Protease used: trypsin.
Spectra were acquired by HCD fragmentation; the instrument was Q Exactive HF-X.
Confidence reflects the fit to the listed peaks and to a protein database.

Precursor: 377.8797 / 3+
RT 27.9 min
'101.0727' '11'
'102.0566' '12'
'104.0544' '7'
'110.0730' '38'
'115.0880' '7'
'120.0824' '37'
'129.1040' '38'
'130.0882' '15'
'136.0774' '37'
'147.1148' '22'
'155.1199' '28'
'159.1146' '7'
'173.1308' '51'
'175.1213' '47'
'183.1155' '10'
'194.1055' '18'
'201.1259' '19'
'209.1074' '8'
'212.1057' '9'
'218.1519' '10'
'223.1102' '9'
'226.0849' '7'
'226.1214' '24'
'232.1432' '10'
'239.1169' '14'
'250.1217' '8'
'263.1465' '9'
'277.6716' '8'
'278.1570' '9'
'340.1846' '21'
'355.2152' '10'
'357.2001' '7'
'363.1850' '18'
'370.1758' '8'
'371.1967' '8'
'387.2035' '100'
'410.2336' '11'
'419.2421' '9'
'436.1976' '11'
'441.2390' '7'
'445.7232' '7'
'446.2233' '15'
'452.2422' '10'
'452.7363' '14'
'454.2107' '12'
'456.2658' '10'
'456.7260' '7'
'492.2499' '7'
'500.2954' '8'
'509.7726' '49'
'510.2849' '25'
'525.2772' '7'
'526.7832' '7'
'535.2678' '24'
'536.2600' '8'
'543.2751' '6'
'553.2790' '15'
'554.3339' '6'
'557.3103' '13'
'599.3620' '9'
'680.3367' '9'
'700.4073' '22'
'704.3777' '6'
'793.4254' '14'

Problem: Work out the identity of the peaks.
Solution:
101.0727 Imm-Q
104.0544 Imm-M
110.0730 Imm-H
129.1040 y_1-H2O
130.0882 y_1-NH3
147.1148 y_1
278.1570 y_2
340.1846 y_8^3
452.7363 y_7-NH3^2
509.7726 y_8^2
543.2751 y_4
680.3367 y_5
793.4254 y_6

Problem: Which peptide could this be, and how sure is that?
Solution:
1. LPQLHQHMK (99%)